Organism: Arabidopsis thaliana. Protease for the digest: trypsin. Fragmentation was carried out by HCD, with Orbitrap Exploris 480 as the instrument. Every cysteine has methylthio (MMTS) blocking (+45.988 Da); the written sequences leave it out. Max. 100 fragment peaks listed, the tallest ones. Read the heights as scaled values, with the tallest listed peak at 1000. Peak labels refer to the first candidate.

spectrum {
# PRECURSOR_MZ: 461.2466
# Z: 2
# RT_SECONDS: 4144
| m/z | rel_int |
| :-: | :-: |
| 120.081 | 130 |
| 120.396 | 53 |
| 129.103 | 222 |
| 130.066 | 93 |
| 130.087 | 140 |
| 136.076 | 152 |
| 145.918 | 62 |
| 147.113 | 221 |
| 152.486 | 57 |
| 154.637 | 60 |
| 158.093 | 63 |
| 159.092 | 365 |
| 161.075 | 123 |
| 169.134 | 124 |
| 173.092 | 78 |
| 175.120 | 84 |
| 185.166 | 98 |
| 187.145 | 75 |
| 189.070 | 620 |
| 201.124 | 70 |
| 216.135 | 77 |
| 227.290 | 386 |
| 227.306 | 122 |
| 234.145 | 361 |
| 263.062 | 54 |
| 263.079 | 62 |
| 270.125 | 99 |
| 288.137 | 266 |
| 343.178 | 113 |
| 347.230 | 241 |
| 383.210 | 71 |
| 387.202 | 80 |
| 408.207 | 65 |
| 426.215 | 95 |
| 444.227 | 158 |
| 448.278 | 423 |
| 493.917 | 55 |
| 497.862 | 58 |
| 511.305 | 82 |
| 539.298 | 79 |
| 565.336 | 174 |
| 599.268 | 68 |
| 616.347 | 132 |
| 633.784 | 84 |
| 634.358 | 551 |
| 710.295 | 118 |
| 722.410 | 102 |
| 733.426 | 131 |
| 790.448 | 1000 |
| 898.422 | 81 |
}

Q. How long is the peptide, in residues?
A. Peptide length = 8 residues.

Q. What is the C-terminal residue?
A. Lysine (K).

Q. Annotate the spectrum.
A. 147.113 = y1+, 234.145 = y2+, 347.230 = y3+, 448.278 = y4+, 634.358 = y5+, 733.426 = y6+, 790.448 = y7+, 189.070 = b2+, 288.137 = b3+, 129.103 = y1-H2O+, 130.087 = y1-NH3+, 216.135 = y2-H2O+, 616.347 = y5-H2O+, 270.125 = b3-H2O+, 161.075 = a2+, 201.124 = internal LS, 343.178 = internal GVW, 387.202 = internal VWT, 444.227 = internal GVWT, 159.092 = Imm-W

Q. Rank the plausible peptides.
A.
* MGVWTLSK	0.99

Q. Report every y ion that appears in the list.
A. y1, y2, y3, y4, y5, y6 and y7.

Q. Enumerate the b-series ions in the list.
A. b2 and b3.

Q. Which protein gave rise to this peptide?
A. (thale cress) hypothetical protein (AT9943_LOCUS3133, A0A7G2E0N8), residues 182 to 189 (shared; other genes: 4).